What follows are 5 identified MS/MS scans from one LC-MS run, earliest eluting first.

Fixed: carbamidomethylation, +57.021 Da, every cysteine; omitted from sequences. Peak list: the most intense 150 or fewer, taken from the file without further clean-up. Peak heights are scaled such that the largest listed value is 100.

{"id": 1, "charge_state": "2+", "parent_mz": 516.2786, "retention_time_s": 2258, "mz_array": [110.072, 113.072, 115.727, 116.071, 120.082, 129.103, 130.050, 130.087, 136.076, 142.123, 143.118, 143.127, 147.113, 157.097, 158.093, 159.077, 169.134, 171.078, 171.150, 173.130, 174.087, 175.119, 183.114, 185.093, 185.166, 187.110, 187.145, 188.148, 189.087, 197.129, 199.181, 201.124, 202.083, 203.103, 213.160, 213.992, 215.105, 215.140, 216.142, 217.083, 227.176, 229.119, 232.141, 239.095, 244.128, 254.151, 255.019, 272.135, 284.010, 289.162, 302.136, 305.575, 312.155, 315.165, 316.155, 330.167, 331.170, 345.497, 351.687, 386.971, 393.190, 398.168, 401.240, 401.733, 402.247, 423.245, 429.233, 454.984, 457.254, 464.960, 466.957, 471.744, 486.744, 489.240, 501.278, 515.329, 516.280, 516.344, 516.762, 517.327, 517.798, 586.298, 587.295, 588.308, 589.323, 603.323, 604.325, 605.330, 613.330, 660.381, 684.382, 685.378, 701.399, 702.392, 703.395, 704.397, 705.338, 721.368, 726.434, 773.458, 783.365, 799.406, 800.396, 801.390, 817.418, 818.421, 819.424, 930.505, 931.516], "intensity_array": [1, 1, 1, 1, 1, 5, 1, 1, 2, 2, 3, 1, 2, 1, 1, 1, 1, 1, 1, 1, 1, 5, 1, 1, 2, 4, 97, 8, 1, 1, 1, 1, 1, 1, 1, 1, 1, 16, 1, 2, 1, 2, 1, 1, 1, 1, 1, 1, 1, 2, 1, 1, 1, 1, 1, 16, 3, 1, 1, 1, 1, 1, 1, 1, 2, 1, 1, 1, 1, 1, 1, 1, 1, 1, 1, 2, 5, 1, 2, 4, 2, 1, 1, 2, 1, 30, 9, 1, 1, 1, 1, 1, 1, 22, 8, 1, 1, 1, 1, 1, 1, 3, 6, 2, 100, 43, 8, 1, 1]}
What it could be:
#1 TIDVSNLNR	0.99
Calculated mass: 1030.5407 Da
Peak annotations:
y1: 175.12
y2: 289.16
y3: 402.25
y5: 603.32
y6: 702.39
y7: 817.42
y8: 930.51
b2: 215.14
b3: 330.17
b4: 429.23
y1-NH3: 158.09
y2-NH3: 272.14
y5-NH3: 586.30
y6-H2O: 684.38
y7-H2O: 799.41
y7-NH3: 800.40
b2-H2O: 197.13
b3-H2O: 312.16
a2: 187.15
a4: 401.24
parent++: 516.28
internal SN-CO: 174.09
internal VS: 187.11
internal ID-CO: 201.12
internal SN: 202.08
internal DV: 215.11
internal ID: 229.12
internal DVS: 302.14
internal SNL: 315.17
a2 M+1: 188.15
b2 M+1: 216.14
b3 M+1: 331.17
y5 M+1: 604.33
y5 M+2: 605.33
y6 M+1: 703.40
y6 M+2: 704.40
y7 M+1: 818.42
y7 M+2: 819.42
y8 M+1: 931.52

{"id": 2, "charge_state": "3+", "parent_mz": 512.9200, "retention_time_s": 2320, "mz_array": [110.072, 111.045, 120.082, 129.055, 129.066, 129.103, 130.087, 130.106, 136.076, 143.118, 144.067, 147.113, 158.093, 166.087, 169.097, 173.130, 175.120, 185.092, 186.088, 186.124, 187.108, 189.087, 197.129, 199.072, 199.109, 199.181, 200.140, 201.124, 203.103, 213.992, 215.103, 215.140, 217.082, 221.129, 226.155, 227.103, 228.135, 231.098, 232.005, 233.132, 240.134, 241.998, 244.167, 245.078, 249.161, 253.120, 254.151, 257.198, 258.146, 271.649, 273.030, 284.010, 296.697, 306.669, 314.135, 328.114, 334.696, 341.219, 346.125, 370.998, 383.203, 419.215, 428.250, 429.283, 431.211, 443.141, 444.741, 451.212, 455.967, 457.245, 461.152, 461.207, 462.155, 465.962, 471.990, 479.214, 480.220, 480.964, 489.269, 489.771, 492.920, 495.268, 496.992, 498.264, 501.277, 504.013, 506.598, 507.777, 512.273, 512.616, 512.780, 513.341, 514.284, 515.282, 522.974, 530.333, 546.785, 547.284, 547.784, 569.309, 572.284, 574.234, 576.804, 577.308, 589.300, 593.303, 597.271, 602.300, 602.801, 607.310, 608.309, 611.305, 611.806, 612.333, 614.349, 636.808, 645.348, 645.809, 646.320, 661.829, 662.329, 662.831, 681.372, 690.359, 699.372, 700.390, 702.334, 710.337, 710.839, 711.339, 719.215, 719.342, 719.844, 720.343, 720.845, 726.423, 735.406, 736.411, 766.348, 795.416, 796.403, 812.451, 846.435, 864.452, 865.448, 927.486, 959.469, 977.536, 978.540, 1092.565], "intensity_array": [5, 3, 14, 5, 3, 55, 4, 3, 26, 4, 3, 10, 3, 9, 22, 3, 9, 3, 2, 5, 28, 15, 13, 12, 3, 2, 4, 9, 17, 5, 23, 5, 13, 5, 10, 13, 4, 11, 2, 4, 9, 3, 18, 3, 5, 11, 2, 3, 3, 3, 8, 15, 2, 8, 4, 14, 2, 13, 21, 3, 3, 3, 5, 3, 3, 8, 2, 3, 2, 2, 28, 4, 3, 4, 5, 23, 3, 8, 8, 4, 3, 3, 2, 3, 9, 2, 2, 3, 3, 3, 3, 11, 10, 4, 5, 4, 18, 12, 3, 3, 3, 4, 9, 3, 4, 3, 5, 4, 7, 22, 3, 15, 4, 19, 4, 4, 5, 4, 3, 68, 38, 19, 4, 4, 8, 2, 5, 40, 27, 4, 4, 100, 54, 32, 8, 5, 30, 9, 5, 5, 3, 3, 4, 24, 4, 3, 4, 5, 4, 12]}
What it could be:
#1 VDTEDIEKKPESF	0.99
Calculated mass: 1535.7355 Da
Peak annotations:
y1: 166.09
y2: 253.12
y4: 479.21
y5: 607.31
y6: 735.41
y7: 864.45
y8: 977.54
y8++: 489.27
y9: 1092.57
y9++: 546.79
y10++: 611.31
y11++: 661.83
y12++: 719.34
b2: 215.10
y4-H2O: 461.21
y5-H2O: 589.30
y7-H2O: 846.44
y10-H2O++: 602.30
y12-H2O++: 710.34
a2: 187.11
internal DT-CO: 189.09
internal DT-H2O: 199.07
internal PE-CO: 199.11
internal TE-CO: 203.10
internal DT: 217.08
internal KP: 226.16
internal PE: 227.10
internal TE: 231.10
internal EK-H2O: 240.13
internal ED: 245.08
internal KK: 257.20
internal EK: 258.15
internal PES: 314.14
internal DTE-H2O: 328.11
internal DTE: 346.13
internal DTED: 461.15
imm F: 120.08
internal DTED M+1: 462.16
y4 M+1: 480.22
y8++ M+1: 489.77
y9++ M+1: 547.28
y9++ M+2: 547.78
y5 M+1: 608.31
y10++ M+1: 611.81
y11++ M+1: 662.33
y11++ M+2: 662.83
y12-H2O++ M+1: 710.84
y12-H2O++ M+2: 711.34
y12++ M+1: 719.84
y12++ M+2: 720.34
y12++ M+3: 720.85
y6 M+1: 736.41
y7 M+1: 865.45
y8 M+1: 978.54

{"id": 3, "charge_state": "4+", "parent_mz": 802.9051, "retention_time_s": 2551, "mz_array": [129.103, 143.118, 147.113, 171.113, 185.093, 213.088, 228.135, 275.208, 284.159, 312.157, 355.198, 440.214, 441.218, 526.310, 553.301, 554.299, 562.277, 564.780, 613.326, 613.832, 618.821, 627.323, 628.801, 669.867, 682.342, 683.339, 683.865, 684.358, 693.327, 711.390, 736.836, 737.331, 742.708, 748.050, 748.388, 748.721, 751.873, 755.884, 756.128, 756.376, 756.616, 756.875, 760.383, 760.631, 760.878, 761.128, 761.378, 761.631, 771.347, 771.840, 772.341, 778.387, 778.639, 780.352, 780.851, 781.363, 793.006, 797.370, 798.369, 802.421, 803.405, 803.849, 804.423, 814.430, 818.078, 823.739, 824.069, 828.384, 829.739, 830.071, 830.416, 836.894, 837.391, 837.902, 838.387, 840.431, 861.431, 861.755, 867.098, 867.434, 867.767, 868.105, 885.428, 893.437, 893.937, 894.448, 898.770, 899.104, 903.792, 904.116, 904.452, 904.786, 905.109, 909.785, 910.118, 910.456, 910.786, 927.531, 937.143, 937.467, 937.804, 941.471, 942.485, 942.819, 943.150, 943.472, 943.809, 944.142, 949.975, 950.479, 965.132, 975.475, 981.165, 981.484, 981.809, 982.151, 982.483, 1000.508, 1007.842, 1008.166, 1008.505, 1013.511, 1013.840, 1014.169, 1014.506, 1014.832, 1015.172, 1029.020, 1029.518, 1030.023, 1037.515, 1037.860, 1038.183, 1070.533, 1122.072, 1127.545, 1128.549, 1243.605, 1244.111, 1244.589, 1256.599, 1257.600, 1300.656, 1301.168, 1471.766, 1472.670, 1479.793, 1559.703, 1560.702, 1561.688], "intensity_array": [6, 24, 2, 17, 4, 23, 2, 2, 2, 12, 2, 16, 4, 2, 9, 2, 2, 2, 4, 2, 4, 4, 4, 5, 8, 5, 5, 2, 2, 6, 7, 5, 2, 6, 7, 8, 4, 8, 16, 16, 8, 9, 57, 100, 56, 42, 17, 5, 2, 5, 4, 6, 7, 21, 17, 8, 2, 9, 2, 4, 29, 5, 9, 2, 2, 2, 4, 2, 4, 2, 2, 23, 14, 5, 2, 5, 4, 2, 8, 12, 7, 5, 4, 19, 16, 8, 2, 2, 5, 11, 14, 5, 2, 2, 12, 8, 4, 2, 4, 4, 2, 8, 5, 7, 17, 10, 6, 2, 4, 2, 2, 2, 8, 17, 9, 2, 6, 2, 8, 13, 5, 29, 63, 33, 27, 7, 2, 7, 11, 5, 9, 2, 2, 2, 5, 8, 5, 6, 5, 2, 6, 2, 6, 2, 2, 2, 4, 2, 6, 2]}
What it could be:
#1 VAPDVQIEDGKGTILISSEEGETEANNHKK	0.99
Calculated mass: 3207.5895 Da
Peak annotations:
y1: 147.11
y2: 275.21
y4: 526.31
y6: 711.39
y7: 840.43
y8: 941.47
y9: 1070.53
y10: 1127.55
y11: 1256.60
y11++: 628.80
y12++: 693.33
y13: 1472.67
y13++: 736.84
y14: 1559.70
y14++: 780.35
y15++: 836.89
y16++: 893.44
y17++: 949.98
y18++: 1000.51
y19++: 1029.02
y21+++: 748.05
y23++: 1243.61
y24+++: 867.10
y25+++: 909.79
y27+++: 981.17
y28+++: 1013.51
y28++++: 760.38
b2: 171.11
y1-H2O: 129.10
y14-H2O++: 771.35
y14-NH3++: 771.84
y15-NH3++: 828.38
a2: 143.12
internal PDV: 312.16
internal PDVQ: 440.21
internal PDVQI: 553.30
internal PDVQIE: 682.34
internal PDVQ M+1: 441.22
internal PDVQIE M+1: 683.34
y13++ M+1: 737.33
y21+++ M+1: 748.39
y21+++ M+2: 748.72
y28++++ M+1: 760.63
y28++++ M+2: 760.88
y28++++ M+3: 761.13
y14-NH3++ M+1: 772.34
y14++ M+1: 780.85
y15++ M+1: 837.39
y24+++ M+1: 867.43
y24+++ M+2: 867.77
y24+++ M+3: 868.11
y16++ M+1: 893.94
y17++ M+1: 950.48
y28+++ M+1: 1013.84
y28+++ M+2: 1014.17
y28+++ M+3: 1014.51
y19++ M+1: 1029.52
y19++ M+2: 1030.02
y10 M+1: 1128.55
y23++ M+1: 1244.11
y11 M+1: 1257.60

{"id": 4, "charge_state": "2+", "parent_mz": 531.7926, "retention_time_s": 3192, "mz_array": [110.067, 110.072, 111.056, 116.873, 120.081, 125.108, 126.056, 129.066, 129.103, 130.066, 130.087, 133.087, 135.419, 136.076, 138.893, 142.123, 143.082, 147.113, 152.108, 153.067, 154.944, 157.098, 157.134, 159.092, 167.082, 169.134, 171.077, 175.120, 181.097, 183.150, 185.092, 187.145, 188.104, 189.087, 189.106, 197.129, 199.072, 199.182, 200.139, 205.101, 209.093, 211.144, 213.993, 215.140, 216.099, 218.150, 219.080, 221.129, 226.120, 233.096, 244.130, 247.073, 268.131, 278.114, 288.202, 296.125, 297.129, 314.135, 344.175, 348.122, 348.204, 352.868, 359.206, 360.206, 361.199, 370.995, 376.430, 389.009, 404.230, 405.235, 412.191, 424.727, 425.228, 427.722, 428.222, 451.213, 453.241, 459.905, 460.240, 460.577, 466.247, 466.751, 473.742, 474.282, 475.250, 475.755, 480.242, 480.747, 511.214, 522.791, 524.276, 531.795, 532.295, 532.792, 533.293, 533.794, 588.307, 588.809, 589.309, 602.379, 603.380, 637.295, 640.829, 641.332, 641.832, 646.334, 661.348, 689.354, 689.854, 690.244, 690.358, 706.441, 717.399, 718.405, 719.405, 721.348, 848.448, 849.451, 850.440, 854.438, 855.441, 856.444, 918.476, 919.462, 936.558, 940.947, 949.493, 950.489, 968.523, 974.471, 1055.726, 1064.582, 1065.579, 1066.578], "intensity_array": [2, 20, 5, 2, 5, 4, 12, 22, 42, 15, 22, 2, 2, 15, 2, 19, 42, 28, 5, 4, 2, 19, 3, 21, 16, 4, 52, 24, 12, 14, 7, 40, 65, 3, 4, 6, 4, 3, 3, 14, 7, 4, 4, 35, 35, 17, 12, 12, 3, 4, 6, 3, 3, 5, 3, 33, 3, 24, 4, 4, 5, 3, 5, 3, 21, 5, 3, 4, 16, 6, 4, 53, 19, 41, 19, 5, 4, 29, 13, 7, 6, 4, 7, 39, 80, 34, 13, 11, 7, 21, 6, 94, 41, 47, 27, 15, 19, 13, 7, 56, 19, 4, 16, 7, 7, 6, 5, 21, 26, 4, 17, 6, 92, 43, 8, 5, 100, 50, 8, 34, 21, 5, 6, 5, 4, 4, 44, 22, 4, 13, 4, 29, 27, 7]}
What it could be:
#1 LTMDKLWR	0.99
Calculated mass: 1061.5692 Da
Peak annotations:
y1: 175.12
y2: 361.20
y3: 474.28
y4: 602.38
y5: 717.40
y5++: 359.21
y6: 848.45
y6++: 424.73
y7: 949.49
y7++: 475.25
b2: 215.14
y2-NH3: 344.18
y7-H2O++: 466.25
b2-H2O: 197.13
a2: 187.15
parent-H2O++: 522.79
parent++: 531.80
internal TMD: 348.12
imm W: 159.09
y6++ M+1: 425.23
y7-H2O++ M+1: 466.75
y7++ M+1: 475.76
parent++ M+1: 532.30
parent++ M+2: 532.79
parent++ M+3: 533.29
y4 M+1: 603.38
y5 M+1: 718.41
y5 M+2: 719.41
y6 M+1: 849.45
y7 M+1: 950.49

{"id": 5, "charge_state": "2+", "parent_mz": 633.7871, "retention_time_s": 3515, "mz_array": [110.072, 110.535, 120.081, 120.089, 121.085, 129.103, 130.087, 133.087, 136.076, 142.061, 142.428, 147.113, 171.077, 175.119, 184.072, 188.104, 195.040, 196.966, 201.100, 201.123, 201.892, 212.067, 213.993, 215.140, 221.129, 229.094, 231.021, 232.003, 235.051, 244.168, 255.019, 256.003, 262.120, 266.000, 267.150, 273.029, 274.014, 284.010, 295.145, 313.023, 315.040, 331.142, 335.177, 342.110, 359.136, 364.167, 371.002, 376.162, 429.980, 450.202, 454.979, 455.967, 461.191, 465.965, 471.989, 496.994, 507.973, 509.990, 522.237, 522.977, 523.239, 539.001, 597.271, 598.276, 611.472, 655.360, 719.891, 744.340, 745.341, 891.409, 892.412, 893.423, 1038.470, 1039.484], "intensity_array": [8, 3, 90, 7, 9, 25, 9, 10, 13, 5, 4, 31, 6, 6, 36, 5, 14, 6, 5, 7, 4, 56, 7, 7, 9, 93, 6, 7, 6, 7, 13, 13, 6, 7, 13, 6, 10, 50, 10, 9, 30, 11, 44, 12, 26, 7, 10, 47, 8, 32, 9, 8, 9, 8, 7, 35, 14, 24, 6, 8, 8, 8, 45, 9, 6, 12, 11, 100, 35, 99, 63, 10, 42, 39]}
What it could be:
#1 NNFFFFDGMK	0.99
Calculated mass: 1265.5539 Da
Peak annotations:
y1: 147.11
y3: 335.18
y4: 450.20
y5: 597.27
y6: 744.34
y7: 891.41
y8: 1038.47
b2: 229.09
b3: 376.16
y1-H2O: 129.10
y1-NH3: 130.09
b2-NH3: 212.07
b3-NH3: 359.14
a2: 201.10
internal NF: 262.12
internal FF-CO: 267.15
internal FF: 295.15
imm F: 120.08
imm F M+1: 121.09
y5 M+1: 598.28
y6 M+1: 745.34
y7 M+1: 892.41
y7 M+2: 893.42

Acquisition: The sample derives from Homo sapiens. The method of fragmentation was HCD.